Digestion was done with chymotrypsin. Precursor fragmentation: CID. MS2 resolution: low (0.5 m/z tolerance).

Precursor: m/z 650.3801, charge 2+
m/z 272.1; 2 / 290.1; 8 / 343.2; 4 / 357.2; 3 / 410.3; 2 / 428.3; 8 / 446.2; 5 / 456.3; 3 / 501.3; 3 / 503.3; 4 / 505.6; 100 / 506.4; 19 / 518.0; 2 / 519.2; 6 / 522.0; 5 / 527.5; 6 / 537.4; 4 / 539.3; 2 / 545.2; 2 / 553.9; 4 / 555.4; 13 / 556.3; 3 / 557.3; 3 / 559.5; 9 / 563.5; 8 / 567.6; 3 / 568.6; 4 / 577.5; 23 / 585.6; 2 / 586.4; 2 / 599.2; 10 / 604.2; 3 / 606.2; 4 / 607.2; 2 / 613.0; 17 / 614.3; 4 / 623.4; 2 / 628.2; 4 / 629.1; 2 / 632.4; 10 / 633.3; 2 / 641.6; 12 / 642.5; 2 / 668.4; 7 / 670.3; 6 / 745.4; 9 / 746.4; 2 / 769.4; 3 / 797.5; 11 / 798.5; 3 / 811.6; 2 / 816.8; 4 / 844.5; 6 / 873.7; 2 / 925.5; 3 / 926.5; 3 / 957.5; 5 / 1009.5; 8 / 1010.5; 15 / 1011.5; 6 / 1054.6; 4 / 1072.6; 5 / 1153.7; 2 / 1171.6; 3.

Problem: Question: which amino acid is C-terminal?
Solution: Glycine, i.e. G.

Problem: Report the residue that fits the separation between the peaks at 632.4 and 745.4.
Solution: The peaks are 113.0 apart, matching leucine or isoleucine (L/I) with residue mass 113.1.

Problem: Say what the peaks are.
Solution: {"503.3": "y5", "632.4": "y6", "745.4": "y7", "844.5": "y8", "957.5": "y9", "1072.6": "y10", "1171.6": "y11", "343.2": "b3", "456.3": "b4", "555.4": "b5", "668.4": "b6", "797.5": "b7", "925.5": "b8", "613.0": "b11²⁺", "357.2": "y4-H2O", "614.3": "y6-H2O", "537.4": "b5-H2O", "428.3": "a4", "577.5": "b10²⁺ or y11-H2O²⁺", "641.6": "p-H2O²⁺", "556.3": "b5 isotope", "633.3": "y6 isotope", "746.4": "y7 isotope", "798.5": "b7 isotope"}

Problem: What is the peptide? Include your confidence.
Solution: KVDLVLEKEVAG [0.99]

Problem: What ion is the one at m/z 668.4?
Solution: The peak at m/z 668.4 is b6: the first 6 residues (KVDLVL), charge 1+.

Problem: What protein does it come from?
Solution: Ganglioside GM2 activator (GM2A, P17900), residues 81 to 92.

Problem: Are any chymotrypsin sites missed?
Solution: It contains 2, located after L4 and L6.

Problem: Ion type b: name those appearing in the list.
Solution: b3, b4, b5, b6, b7, b8 and b11.